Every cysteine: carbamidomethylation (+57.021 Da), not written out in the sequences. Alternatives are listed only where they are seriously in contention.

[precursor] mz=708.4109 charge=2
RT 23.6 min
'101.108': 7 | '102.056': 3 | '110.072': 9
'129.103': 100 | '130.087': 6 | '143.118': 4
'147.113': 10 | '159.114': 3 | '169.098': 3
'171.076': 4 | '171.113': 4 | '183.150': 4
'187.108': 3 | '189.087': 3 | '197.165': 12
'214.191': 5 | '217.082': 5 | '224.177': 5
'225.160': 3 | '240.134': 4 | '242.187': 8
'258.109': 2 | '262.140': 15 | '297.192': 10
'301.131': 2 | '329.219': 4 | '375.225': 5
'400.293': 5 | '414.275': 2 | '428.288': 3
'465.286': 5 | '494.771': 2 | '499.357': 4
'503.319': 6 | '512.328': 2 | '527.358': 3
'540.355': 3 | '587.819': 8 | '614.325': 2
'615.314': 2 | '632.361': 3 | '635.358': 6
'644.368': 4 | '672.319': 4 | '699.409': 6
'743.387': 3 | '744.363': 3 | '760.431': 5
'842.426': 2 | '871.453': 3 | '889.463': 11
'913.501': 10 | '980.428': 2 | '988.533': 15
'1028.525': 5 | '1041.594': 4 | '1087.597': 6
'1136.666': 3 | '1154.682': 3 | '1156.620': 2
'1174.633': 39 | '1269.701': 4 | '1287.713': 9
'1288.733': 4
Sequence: KISVVEQEKIDK (0.60); or KLSVVEQEKIDK (0.35)
Mass alone cannot separate the I and L versions.
Peak identities for the first candidate:
* 147.113 = y1
* 262.140 = y2
* 375.225 = y3
* 503.319 = y4
* 632.361 = y5
* 889.463 = y7
* 988.533 = y8
* 494.771 = y8(2+)
* 1087.597 = y9
* 1174.633 = y10
* 587.819 = y10(2+)
* 1287.713 = y11
* 644.368 = y11(2+)
* 242.187 = b2
* 329.219 = b3
* 428.288 = b4
* 527.358 = b5
* 913.501 = b8
* 1041.594 = b9
* 1154.682 = b10
* 1269.701 = b11
* 635.358 = b11(2+)
* 129.103 = y1-18
* 130.087 = y1-17
* 743.387 = y6-17
* 871.453 = y7-18
* 1156.620 = y10-18
* 224.177 = b2-18
* 225.160 = b2-17
* 1136.666 = b10-18
* 101.108 = a1
* 214.191 = a2
* 400.293 = a4
* 499.357 = a5
* 699.409 = p-18(2+)
* 159.114 = int(SV-28)
* 169.098 = int(SV-18)
* 187.108 = int(SV)
* 258.109 = int(EQ)
* 102.056 = imm(E)

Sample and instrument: Experimental condition: extract: ammonium bicarbonate protein extract, tryptic digest. Enzyme: trypsin. The fragmentation method was HCD, and the measurements were made on Q Exactive.